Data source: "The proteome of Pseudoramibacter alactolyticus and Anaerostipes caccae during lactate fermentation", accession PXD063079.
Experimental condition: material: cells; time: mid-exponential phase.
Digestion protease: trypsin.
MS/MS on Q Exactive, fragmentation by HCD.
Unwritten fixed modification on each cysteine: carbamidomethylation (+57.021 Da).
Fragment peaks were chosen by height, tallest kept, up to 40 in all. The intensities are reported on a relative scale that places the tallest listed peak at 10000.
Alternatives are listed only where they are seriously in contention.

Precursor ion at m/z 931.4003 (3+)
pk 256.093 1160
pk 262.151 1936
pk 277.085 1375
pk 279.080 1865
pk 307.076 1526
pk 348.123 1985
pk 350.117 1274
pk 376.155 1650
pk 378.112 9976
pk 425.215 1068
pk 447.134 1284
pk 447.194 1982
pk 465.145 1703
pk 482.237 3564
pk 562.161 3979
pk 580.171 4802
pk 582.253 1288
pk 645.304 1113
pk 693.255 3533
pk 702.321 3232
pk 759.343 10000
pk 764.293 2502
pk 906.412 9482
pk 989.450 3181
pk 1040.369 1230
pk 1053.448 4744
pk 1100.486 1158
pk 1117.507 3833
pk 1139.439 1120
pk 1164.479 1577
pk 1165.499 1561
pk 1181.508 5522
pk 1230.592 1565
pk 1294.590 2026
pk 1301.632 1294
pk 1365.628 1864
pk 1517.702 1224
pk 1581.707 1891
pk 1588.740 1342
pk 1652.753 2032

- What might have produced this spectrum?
  * CYASDIAMEVASEAIQM[Oxidation]FGGYGYSR, probable

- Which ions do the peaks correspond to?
  262.15 is y2 | 425.22 is y3 | 482.24 is y4 | 582.25 is y10-H2O^2 | 645.30 is y5 | 702.32 is y6 | 759.34 is y7 | 906.41 is y8 | 989.45 is y9-CH4SO | 1053.45 is y9 | 1117.51 is y10-CH4SO | 1164.48 is y10-NH3 | 1181.51 is y10 | 1230.59 is y11-CH4SO | 1294.59 is y11 | 1301.63 is y12-CH4SO | 1365.63 is y12 | 1517.70 is y14-CH4SO | 1581.71 is y14 | 1588.74 is y15-CH4SO | 1652.75 is y15

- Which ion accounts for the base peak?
  The signal at m/z 759.343 corresponds to y7, namely the last 7 residues (GGYGYSR), charge 1+.

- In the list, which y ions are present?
  y2, y3, y4, y5, y6, y7, y8, y9, y10, y11, y12, y14 and y15.

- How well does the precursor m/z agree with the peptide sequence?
  Computed m/z 931.4049, giving -4.9 ppm error.

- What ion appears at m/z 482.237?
  Peak m/z 482.237 -> y4: the last 4 residues (GYSR), charge 1+.